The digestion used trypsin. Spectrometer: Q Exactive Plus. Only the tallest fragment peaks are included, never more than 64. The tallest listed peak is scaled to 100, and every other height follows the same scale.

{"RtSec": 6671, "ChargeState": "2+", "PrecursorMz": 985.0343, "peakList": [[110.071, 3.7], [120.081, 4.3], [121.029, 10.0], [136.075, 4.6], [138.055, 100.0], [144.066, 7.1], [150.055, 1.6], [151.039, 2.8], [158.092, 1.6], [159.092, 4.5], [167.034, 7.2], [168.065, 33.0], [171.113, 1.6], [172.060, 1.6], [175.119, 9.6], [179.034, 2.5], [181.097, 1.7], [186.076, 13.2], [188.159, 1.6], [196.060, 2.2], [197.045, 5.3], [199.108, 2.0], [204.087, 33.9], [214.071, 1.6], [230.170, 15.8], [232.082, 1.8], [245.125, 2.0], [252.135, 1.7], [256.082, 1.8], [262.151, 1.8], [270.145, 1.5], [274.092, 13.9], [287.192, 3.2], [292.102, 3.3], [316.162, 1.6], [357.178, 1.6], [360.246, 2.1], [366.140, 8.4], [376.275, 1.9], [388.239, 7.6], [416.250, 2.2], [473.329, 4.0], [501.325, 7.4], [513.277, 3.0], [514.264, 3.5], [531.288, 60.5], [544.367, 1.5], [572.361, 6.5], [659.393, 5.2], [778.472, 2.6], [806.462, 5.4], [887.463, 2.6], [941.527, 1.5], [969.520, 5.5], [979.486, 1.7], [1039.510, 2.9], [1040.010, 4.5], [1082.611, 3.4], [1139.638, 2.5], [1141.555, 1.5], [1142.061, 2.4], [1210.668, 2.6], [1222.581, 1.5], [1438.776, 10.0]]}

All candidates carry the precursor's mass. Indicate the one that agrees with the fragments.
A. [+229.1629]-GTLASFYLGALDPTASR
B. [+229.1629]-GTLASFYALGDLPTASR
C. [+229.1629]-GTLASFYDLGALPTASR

A

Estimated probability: 99%
Identified fragments: 120.081 [imm. F], 136.075 [imm. Y], 158.092 [y1-NH3], 175.119 [y1], 230.170 [whole tag], 245.125 [y2-NH3], 252.135 [internal-PTA-H2O], 262.151 [y2], 270.145 [internal-PTA], 287.192 [b1], 316.162 [y3-NH3], 357.178 [internal-GALD], 360.246 [a2], 388.239 [b2], 473.329 [a3], 501.325 [b3], 513.277 [y5-H2O], 514.264 [y5-NH3], 531.288 [y5], 544.367 [a4], 572.361 [b4], 659.393 [b5], 778.472 [a6], 806.462 [b6], 887.463 [y9], 941.527 [a7], 969.520 [b7], 1082.611 [b8], 1139.638 [b9], 1210.668 [b10], 1438.776 [b12]